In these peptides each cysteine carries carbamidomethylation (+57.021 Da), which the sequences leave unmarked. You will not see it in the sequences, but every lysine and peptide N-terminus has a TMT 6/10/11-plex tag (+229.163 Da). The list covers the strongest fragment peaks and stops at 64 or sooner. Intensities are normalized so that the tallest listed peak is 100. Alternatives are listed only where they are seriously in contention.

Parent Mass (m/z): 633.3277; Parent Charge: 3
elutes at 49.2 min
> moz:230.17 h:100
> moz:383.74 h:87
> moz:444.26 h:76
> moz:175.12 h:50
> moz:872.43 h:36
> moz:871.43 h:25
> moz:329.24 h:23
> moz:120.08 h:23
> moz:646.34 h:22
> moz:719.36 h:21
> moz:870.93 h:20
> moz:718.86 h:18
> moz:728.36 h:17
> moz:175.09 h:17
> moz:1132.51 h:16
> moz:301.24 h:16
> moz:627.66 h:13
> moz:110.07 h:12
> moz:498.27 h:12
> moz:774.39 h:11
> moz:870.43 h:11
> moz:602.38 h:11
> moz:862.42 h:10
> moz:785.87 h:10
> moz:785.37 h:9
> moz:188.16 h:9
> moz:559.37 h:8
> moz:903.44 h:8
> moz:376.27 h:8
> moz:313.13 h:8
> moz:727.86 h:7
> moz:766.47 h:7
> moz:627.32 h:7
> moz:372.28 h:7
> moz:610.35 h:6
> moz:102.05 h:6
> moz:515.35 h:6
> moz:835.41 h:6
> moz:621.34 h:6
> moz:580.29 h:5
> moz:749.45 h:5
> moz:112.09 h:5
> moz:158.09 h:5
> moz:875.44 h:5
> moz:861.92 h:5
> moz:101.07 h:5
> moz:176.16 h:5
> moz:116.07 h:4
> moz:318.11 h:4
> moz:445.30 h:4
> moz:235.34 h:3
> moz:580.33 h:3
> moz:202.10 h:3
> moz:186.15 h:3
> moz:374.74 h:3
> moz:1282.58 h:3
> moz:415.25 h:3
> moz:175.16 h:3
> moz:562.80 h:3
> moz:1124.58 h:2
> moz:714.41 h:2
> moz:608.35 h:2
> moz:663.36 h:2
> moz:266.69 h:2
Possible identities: {"VDW[Oxidation]QENDFSKR": "strong, 90%"}
PTMs: oxidation on W3 | Error: -6.5 ppm | Order taken from the database: N6-D7, F8-S9
Peak annotations:
> moz:230.17 h:100 annotation:intact tag
> moz:383.74 h:87 annotation:y4^2
> moz:444.26 h:76 annotation:b2
> moz:175.12 h:50 annotation:y1
> moz:872.43 h:36 annotation:unassigned
> moz:871.43 h:25 annotation:unassigned
> moz:329.24 h:23 annotation:b1
> moz:120.08 h:23 annotation:immonium F
> moz:646.34 h:22 annotation:b3
> moz:719.36 h:21 annotation:y9-18^2 iso1
> moz:870.93 h:20 annotation:unassigned
> moz:718.86 h:18 annotation:y9-18^2
> moz:728.36 h:17 annotation:unassigned
> moz:175.09 h:17 annotation:unassigned
> moz:1132.51 h:16 annotation:b7
> moz:301.24 h:16 annotation:a1
> moz:627.66 h:13 annotation:parent-17^3
> moz:110.07 h:12 annotation:unassigned
> moz:498.27 h:12 annotation:y6^2
> moz:774.39 h:11 annotation:b4
> moz:870.43 h:11 annotation:unassigned
> moz:602.38 h:11 annotation:y3-17
> moz:862.42 h:10 annotation:unassigned
> moz:785.87 h:10 annotation:y10^2 iso1
> moz:785.37 h:9 annotation:y10^2
> moz:188.16 h:9 annotation:unassigned
> moz:559.37 h:8 annotation:unassigned
> moz:903.44 h:8 annotation:b5
> moz:376.27 h:8 annotation:unassigned
> moz:313.13 h:8 annotation:unassigned
> moz:727.86 h:7 annotation:y9^2
> moz:766.47 h:7 annotation:y4
> moz:627.32 h:7 annotation:parent-18^3
> moz:372.28 h:7 annotation:unassigned
> moz:610.35 h:6 annotation:unassigned
> moz:102.05 h:6 annotation:immonium E
> moz:515.35 h:6 annotation:y2-17
> moz:835.41 h:6 annotation:unassigned
> moz:621.34 h:6 annotation:unassigned
> moz:580.29 h:5 annotation:unassigned
> moz:749.45 h:5 annotation:y4-17
> moz:112.09 h:5 annotation:immonium R-17
> moz:158.09 h:5 annotation:y1-17
> moz:875.44 h:5 annotation:a5
> moz:861.92 h:5 annotation:unassigned
> moz:101.07 h:5 annotation:immonium Q
> moz:176.16 h:5 annotation:unassigned
> moz:116.07 h:4 annotation:unassigned
> moz:318.11 h:4 annotation:int. DW[Oxidation]
> moz:445.30 h:4 annotation:int. SK
> moz:235.34 h:3 annotation:unassigned
> moz:580.33 h:3 annotation:unassigned
> moz:202.10 h:3 annotation:unassigned
> moz:186.15 h:3 annotation:unassigned
> moz:374.74 h:3 annotation:y4-18^2
> moz:1282.58 h:3 annotation:unassigned
> moz:415.25 h:3 annotation:unassigned
> moz:175.16 h:3 annotation:unassigned
> moz:562.80 h:3 annotation:y7^2
> moz:1124.58 h:2 annotation:y7
> moz:714.41 h:2 annotation:unassigned
> moz:608.35 h:2 annotation:unassigned
> moz:663.36 h:2 annotation:unassigned
> moz:266.69 h:2 annotation:y2^2

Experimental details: Organism: Mus musculus. Sample details: material: CD4+ T cell blasts; extract: streptavidin affinity purification; mixed: p110δ-AviTag vs control pull-down, unstimulated vs TCR-stimulated. Protease: trypsin. The fragmentation method was HCD, and the measurements were made on Q Exactive Plus.